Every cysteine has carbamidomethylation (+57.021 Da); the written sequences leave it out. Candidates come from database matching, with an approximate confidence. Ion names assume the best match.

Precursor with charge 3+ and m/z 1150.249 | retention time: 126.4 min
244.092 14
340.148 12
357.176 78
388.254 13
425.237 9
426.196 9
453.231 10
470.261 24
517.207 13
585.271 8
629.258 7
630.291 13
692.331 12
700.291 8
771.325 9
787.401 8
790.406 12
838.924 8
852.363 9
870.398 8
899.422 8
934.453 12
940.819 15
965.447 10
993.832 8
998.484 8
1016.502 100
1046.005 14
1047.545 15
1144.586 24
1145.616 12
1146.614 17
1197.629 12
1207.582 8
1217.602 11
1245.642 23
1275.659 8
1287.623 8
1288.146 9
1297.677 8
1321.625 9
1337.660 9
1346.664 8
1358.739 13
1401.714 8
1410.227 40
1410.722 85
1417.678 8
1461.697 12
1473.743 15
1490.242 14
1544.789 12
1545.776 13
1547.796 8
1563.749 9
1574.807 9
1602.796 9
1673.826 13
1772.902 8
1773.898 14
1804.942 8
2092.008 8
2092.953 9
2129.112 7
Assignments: 244.092 internal NE; 340.148 b3-NH3; 357.176 b3; 388.254 y4; 453.231 b4-NH3; 470.261 b4; 517.207 internal NELC; 629.258 internal PESWE; 630.291 b5; 692.331 internal PEAEHK; 700.291 internal PESWEA; 790.406 y7; 838.924 b14++; 998.484 y9-H2O; 1016.502 y9; 1046.005 b18++; 1144.586 y10; 1245.642 y11; 1321.625 b11; 1358.739 y12; 1401.714 y25-NH3++; 1410.227 y25++; 1410.722 y25++ M+1; 1417.678 b12-NH3; 1473.743 y13; 1490.242 y26++; 1544.789 y14; 1563.749 b13; 1602.796 y28-NH3++; 1673.826 y15; 1772.902 y16; 1773.898 y16 M+1
Interpretation: LNELCPEAEHKLEIVEADLTKPESWEAAVK, 99%
Protein: NAD-dependent epimerase/dehydratase domain-containing protein (MEDL_32712, A0A8S3SEA7)
Location: 50-79
Organism: Mytilus edulis
Measured neutral mass: 3447.725 Da
Order taken from the database: L1-E3, P6-K11, L12-E13, P22-E23, S24-E26, A27-K30

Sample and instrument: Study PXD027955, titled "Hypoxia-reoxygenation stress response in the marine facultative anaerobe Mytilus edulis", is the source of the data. The biological material was derived from Mytilus edulis. Sample conditions: material: digestive gland mitochondria; extract: phosphoprotein enrichment; treatment: hypoxia-reoxygenation (10 min anoxia, 15 min reoxygenation). The protein sample was treated with trypsin for digestion. Instrument for these spectra: Q Exactive.